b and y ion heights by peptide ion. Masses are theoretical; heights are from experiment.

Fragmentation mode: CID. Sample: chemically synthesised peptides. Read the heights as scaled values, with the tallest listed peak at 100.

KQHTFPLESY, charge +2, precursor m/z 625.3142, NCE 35
182.08 ... 4 <y1>
257.16 ... 5 <b2>
269.11 ... 21 <y2>
370.20 ... 1 <b6²⁺>
394.22 ... 10 <b3>
398.16 ... 4 <y3>
426.74 ... 5 <b7²⁺>
491.26 ... 59 <b8²⁺>
495.27 ... 15 <b4>
497.24 ... 2 <y8²⁺>
511.24 ... 5 <y4>
534.78 ... 99 <b9²⁺>
561.27 ... 1 <y9²⁺>
608.29 ... 100 <y5>
642.34 ... 64 <b5>
739.39 ... 4 <b6>
755.36 ... 23 <y6>
852.47 ... 27 <b7>
856.41 ... 6 <y7>
981.52 ... 42 <b8>
993.47 ... 10 <y8>
1068.55 ... 5 <b9>
1121.53 ... 5 <y9>

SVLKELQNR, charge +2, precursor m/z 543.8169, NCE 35
175.12 ... 3 <y1>
187.11 ... 12 <b2>
265.66 ... 1 <y4²⁺>
289.16 ... 5 <y2>
300.19 ... 6 <b3>
394.22 ... 34 <y6²⁺>
417.22 ... 14 <y3>
428.29 ... 3 <b4>
450.77 ... 96 <y7²⁺>
500.30 ... 7 <y8²⁺>
530.30 ... 40 <y4>
557.33 ... 10 <b5>
659.35 ... 100 <y5>
670.41 ... 7 <b6>
787.44 ... 40 <y6>
798.47 ... 3 <b7>
900.53 ... 18 <y7>
912.51 ... 2 <b8>

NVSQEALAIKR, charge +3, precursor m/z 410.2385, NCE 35
152.11 ... 1 <y2²⁺>
175.12 ... 5 <y1>
208.65 ... 1 <y3²⁺>
214.12 ... 10 <b2>
244.17 ... 2 <y4²⁺>
301.15 ... 6 <b3>
303.21 ... 1 <y2>
336.23 ... 4 <y6²⁺>
400.75 ... 11 <y7²⁺>
416.30 ... 1 <y3>
429.21 ... 1 <b4>
464.78 ... 27 <y8²⁺>
487.34 ... 3 <y4>
508.30 ... 100 <y9²⁺>
527.80 ... 3 <b10²⁺>
557.83 ... 8 <y10²⁺>
558.25 ... 8 <b5>
600.42 ... 1 <y5>
629.29 ... 1 <b6>
671.46 ... 1 <y6>
742.37 ... 1 <b7>
800.50 ... 1 <y7>
813.41 ... 1 <b8>

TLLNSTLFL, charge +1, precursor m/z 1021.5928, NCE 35
328.22 ... 2 <b3>
392.25 ... 1 <y3>
442.27 ... 6 <b4>
493.30 ... 5 <y4>
529.30 ... 10 <b5>
580.33 ... 4 <y5>
630.35 ... 19 <b6>
694.38 ... 8 <y6>
743.43 ... 89 <b7>
807.46 ... 17 <y7>
890.50 ... 100 <b8>
920.55 ... 1 <y8>

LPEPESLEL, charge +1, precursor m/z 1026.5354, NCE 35
340.19 ... 4 <b3>
374.23 ... 1 <y3>
437.24 ... 1 <b4>
461.26 ... 2 <y4>
566.28 ... 13 <b5>
590.30 ... 1 <y5>
653.31 ... 16 <b6>
687.36 ... 100 <y6>
766.40 ... 37 <b7>
816.40 ... 4 <y7>
895.44 ... 72 <b8>
913.45 ... 24 <y8>

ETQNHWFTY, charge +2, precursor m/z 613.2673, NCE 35
182.08 ... 23 <y1>
231.10 ... 3 <b2>
283.13 ... 98 <y2>
359.16 ... 1 <b3>
377.17 ... 1 <y5²⁺>
398.67 ... 1 <b6²⁺>
430.20 ... 8 <y3>
434.19 ... 1 <y6²⁺>
472.21 ... 5 <b7²⁺>
473.20 ... 1 <b4>
498.22 ... 5 <y7²⁺>
522.73 ... 85 <b8²⁺>
548.75 ... 4 <y8²⁺>
616.28 ... 1 <y4>
753.34 ... 3 <y5>
796.34 ... 14 <b6>
867.38 ... 7 <y6>
943.41 ... 100 <b7>
995.44 ... 7 <y7>
1044.45 ... 48 <b8>
1096.48 ... 1 <y8>

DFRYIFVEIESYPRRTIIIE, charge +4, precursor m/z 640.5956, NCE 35
210.11 ... 1 <b3²⁺>
261.14 ... 3 <y2>
263.10 ... 2 <b2>
300.86 ... 1 <y7³⁺>
333.21 ... 1 <y8³⁺>
348.18 ... 3 <b5²⁺>
374.23 ... 1 <y3>
416.58 ... 1 <y10³⁺>
419.20 ... 1 <b3>
421.71 ... 13 <b6²⁺>
459.59 ... 1 <y11³⁺>
471.25 ... 22 <b7²⁺>
487.31 ... 2 <y4>
497.28 ... 10 <y12³⁺>
499.31 ... 2 <y8²⁺>
535.77 ... 19 <b8²⁺>
540.30 ... 8 <y13³⁺>
573.32 ... 34 <y14³⁺>
580.84 ... 9 <y9²⁺>
582.27 ... 5 <b4>
592.31 ... 20 <b9²⁺>
605.97 ... 4 <b14³⁺>
622.34 ... 43 <y15³⁺>
624.36 ... 18 <y10²⁺>
656.83 ... 3 <b10²⁺>
658.01 ... 1 <b15³⁺>
660.04 ... 1 <y16³⁺>
688.88 ... 53 <y11²⁺>
695.35 ... 15 <b5>
700.35 ... 1 <b11²⁺>
714.39 ... 1 <y17³⁺>
729.38 ... 6 <b17³⁺>
745.42 ... 70 <y12²⁺>
766.43 ... 4 <y18³⁺>
767.08 ... 23 <b18³⁺>
781.88 ... 3 <b12²⁺>
809.94 ... 100 <y13²⁺>
815.45 ... 2 <y19³⁺>
830.41 ... 7 <b13²⁺>
842.42 ... 25 <b6>
859.48 ... 44 <y14²⁺>
900.56 ... 1 <y7>
908.46 ... 1 <b14²⁺>
933.01 ... 20 <y15²⁺>
941.49 ... 9 <b7>
986.51 ... 1 <b15²⁺>
997.62 ... 1 <y8>
1070.53 ... 7 <b8>
1093.57 ... 1 <b17²⁺>
1183.61 ... 1 <b9>
1206.66 ... 1 <b19²⁺>
1312.66 ... 1 <b10>
1376.75 ... 1 <y11>

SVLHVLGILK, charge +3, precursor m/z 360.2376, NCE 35
130.60 ... 1 <y2²⁺>
187.11 ... 55 <b2>
187.14 ... 55 <y3²⁺>
215.65 ... 1 <y4²⁺>
219.13 ... 1 <b4²⁺>
260.20 ... 4 <y2>
268.66 ... 2 <b5²⁺>
272.20 ... 1 <y5²⁺>
300.19 ... 1 <b3>
321.73 ... 3 <y6²⁺>
410.26 ... 1 <b8²⁺>
446.80 ... 100 <y8²⁺>
466.80 ... 1 <b9²⁺>
496.34 ... 33 <y9²⁺>
536.32 ... 4 <b5>
543.39 ... 13 <y5>
642.45 ... 30 <y6>
649.40 ... 1 <b6>
706.42 ... 1 <b7>
779.51 ... 1 <y7>
819.51 ... 1 <b8>
892.60 ... 1 <y8>
932.59 ... 1 <b9>

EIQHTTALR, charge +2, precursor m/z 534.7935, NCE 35
175.12 ... 15 <y1>
243.13 ... 4 <b2>
281.17 ... 1 <y5²⁺>
288.20 ... 9 <y2>
305.15 ... 1 <b5²⁺>
349.70 ... 34 <y6²⁺>
359.24 ... 16 <y3>
371.19 ... 7 <b3>
391.20 ... 1 <b7²⁺>
413.73 ... 20 <y7²⁺>
447.74 ... 1 <b8²⁺>
460.29 ... 48 <y4>
470.27 ... 28 <y8²⁺>
508.25 ... 40 <b4>
561.34 ... 92 <y5>
609.30 ... 14 <b5>
698.39 ... 100 <y6>
710.35 ... 2 <b6>
781.38 ... 4 <b7>
826.45 ... 35 <y7>
894.47 ... 10 <b8>
939.54 ... 1 <y8>

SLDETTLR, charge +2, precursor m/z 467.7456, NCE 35
175.12 ... 2 <y1>
201.12 ... 27 <b2>
288.20 ... 3 <y2>
316.15 ... 9 <b3>
367.69 ... 2 <y6²⁺>
389.25 ... 7 <y3>
424.23 ... 2 <y7²⁺>
445.19 ... 6 <b4>
490.30 ... 12 <y4>
546.24 ... 3 <b5>
619.34 ... 12 <y5>
647.29 ... 1 <b6>
734.37 ... 100 <y6>
760.37 ... 1 <b7>
847.45 ... 1 <y7>